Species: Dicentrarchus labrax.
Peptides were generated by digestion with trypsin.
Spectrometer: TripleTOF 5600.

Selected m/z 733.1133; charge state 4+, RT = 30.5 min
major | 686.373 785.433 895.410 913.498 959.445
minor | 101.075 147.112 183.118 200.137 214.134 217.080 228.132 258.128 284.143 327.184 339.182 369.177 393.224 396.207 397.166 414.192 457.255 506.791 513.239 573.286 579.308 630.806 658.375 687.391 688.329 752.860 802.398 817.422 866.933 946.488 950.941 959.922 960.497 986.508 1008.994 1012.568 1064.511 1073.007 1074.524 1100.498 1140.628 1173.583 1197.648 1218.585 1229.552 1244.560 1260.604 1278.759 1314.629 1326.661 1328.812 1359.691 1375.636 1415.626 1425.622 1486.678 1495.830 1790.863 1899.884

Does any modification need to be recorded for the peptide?
No reportable modification.

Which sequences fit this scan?
* KLESDLVQVQGEVEDSVQEARNAEEK 99%

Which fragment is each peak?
{"147.112": "y1", "200.137": "int. VQ-CO", "217.080": "int. ES", "228.132": "int. VQ", "393.224": "b7++", "457.255": "b8++", "506.791": "b9++", "573.286": "b5", "630.806": "y11++", "658.375": "a6", "686.373": "b6", "688.329": "y12++", "752.860": "y13++", "785.433": "b7", "817.422": "y7", "895.410": "y16++", "913.498": "b8", "950.941": "y17-NH3++", "959.445": "y17++", "1008.994": "y18++", "1012.568": "b9", "1064.511": "y19-NH3++", "1073.007": "y19++", "1074.524": "y9", "1140.628": "b10", "1173.583": "y10", "1197.648": "b11", "1218.585": "b22-H2O++", "1260.604": "y11", "1375.636": "y12", "1486.678": "y13-H2O", "1899.884": "y17-H2O"}

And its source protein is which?
Myosin-7B (LOC127361202, A0A8P4GME8), residues 1735 to 1760 (not unique: other genes encoding it, 16).

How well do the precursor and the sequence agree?
From the calculated m/z, 733.1151, an error of -2.4 ppm follows.

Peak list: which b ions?
b5, b6, b7, b8, b9, b10 and b11.

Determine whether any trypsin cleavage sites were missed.
2 in total, after K1 and R21.